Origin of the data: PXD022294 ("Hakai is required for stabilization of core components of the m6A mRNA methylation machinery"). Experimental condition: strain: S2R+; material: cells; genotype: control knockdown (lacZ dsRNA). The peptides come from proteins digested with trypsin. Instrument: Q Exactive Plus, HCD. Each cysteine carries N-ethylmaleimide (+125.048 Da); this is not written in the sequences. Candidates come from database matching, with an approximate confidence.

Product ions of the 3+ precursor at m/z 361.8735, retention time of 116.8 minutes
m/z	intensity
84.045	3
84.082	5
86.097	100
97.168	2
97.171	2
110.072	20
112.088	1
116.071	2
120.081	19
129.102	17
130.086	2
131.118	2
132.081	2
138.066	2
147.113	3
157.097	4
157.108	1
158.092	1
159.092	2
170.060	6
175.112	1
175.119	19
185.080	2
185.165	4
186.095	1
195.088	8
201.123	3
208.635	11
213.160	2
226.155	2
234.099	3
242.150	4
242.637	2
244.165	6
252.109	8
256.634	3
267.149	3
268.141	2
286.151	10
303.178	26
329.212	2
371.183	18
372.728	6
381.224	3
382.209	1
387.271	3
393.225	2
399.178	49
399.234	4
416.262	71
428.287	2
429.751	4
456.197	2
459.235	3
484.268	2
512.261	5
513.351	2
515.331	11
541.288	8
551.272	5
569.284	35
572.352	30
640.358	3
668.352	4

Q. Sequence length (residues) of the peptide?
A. Its length is 10 residues.

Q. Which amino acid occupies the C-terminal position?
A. Arginine, symbol R.

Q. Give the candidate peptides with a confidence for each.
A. HGGFLGVLQR
Assignment confidence: 0.99

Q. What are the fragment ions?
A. 84.045 -> Q-NH3 immonium | 86.097 -> L/I immonium | 110.072 -> H immonium | 112.088 -> R-NH3 immonium | 120.081 -> F immonium | 129.102 -> GV-CO internal | 157.097 -> GV internal | 157.108 -> y1-H2O+ | 158.092 -> y1-NH3+ | 175.119 -> y1+ | 185.165 -> VL-CO internal | 195.088 -> b2+ | 208.635 -> y3++ | 213.160 -> VL internal | 234.099 -> b3-H2O+ | 242.150 -> LQ internal | 252.109 -> b3+ | 256.634 -> b5++ | 286.151 -> y2-NH3+ | 303.178 -> y2+ | 371.183 -> a4+ | 399.178 -> b4+ | 399.234 -> y3-NH3+ | 416.262 -> y3+ | 484.268 -> a5+ | 512.261 -> b5+ | 515.331 -> y4+ | 541.288 -> a6+ | 551.272 -> b6-H2O+ | 569.284 -> b6+ | 572.352 -> y5+ | 640.358 -> a7+ | 668.352 -> b7+

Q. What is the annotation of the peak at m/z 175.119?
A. At m/z 175.119 the ion is y1+, which denotes the last residue (R), charge 1+.

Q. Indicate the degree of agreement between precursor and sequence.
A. The m/z calculates to 361.8734, so the error is +0.1 ppm.

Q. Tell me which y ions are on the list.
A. y1, y2, y3, y4 and y5.